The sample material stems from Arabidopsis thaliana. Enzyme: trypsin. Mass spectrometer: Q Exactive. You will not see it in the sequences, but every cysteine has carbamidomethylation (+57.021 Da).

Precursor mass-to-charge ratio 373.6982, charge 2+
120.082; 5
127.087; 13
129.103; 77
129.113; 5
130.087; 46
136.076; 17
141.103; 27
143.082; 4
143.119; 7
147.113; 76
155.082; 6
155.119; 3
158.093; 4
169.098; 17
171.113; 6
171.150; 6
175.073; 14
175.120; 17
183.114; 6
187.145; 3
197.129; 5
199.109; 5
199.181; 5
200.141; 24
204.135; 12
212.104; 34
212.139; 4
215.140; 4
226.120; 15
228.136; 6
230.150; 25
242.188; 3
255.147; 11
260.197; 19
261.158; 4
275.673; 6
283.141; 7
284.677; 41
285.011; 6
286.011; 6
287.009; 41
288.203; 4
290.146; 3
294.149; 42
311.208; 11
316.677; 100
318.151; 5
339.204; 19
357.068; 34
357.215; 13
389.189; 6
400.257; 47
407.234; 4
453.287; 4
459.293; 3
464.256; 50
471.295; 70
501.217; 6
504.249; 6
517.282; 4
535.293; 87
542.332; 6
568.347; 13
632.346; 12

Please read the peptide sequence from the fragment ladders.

Precursor at m/z 373.6982 and 2+, hence neutral mass 745.382 Da.

The y series is read from the C-terminus and starts from water plus a proton (19.018):
y1 147.113: +128.095 = K
y2 294.149: +147.036 = M(+15.99)
y3 407.234: +113.085 = L/I
y4 464.256: +57.022 = G
y5 535.293: +71.037 = A
y6 632.346: +97.053 = P
Intact peptide (MH+) less the final y ion: 114.04 = a gap consistent with N, or G + G

b series, read from the N-terminus, starting from a proton (1.007):
b ion 212.104: +211.097 = a gap that could be N + P
b ion 283.141: +71.037 = A

These singly charged ions give only part of the sequence: (114.04 Da)PAGLM[Oxidation]K. Read L as L or I.

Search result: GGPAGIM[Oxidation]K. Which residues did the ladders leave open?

GG accounts for the 114.04 gap (calc. 114.043).
Peptide mass: 745.379 Da (calculated).

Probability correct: 0.99
Peak assignments: y_1 (147.113) | y_2 (294.149) | y_3 (407.234) | y_4 (464.256) | y_5 (535.293) | y_6 (632.346) | y_6²⁺ (316.677) | b_3 (212.104) | b_4 (283.141) | y_1-H2O (129.103) | y_1-NH3 (130.087) | y_2-CH4SO (230.150) | y_4-CH4SO (400.257) | y_5-CH4SO (471.295) | y_6-CH4SO (568.347) | y_6-CH4SO²⁺ (284.677) | a_4 (255.147) | internal GPA (226.120) | internal GIM[Oxidation] (318.151) | internal PAGI (339.204) | internal AGIM[Oxidation] (389.189)